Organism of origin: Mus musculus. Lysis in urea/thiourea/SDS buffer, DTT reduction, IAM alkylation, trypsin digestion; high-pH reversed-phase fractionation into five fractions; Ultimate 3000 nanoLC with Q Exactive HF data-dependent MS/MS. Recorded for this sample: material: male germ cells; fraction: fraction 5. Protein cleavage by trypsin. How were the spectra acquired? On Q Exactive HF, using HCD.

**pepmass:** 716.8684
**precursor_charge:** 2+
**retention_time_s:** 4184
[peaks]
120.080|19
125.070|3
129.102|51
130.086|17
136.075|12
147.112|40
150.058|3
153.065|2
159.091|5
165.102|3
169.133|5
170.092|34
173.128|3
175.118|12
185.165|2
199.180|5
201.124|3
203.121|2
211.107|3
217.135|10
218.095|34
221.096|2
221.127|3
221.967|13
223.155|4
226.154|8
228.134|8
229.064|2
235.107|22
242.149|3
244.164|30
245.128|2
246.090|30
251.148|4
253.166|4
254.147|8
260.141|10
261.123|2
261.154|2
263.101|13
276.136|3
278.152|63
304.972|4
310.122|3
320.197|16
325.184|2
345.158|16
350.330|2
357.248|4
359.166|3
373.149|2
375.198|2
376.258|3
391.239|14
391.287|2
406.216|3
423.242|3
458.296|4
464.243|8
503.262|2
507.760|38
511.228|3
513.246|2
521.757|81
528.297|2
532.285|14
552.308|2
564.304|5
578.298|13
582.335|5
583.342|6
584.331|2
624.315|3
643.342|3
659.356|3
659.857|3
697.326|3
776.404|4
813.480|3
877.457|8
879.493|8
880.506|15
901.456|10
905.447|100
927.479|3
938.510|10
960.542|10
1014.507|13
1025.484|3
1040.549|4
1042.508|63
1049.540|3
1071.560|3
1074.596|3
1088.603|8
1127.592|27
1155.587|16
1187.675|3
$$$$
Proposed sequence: DFLRPFEHIMK
Estimated probability: 99%
Bonds covered: 8 of 10
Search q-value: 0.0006
Assignments:
  905.447 b7
  521.757 b8²⁺
  1042.508 b8
  278.152 y2
  129.102 y1-H2O
  147.112 y1
  1127.592 a9
  235.107 a2
  120.080 imm(F)
  130.086 y1-NH3
  1155.587 b9
  391.239 y3
  532.285 b4
  1014.507 a8
  263.101 b2
  578.298 b9²⁺
  260.141 y2-H2O
  901.456 y7
  877.457 a7
  251.148 internal HI
  776.404 b6
  223.155 internal HI-CO
  659.857 y10²⁺ iso1
  659.356 y10²⁺
  1025.484 b8-NH3
  511.228 internal PFEH
  624.315 internal PFEHI
  513.246 b8-NH3²⁺
  528.297 y4
  245.128 internal PF
  261.123 y2-NH3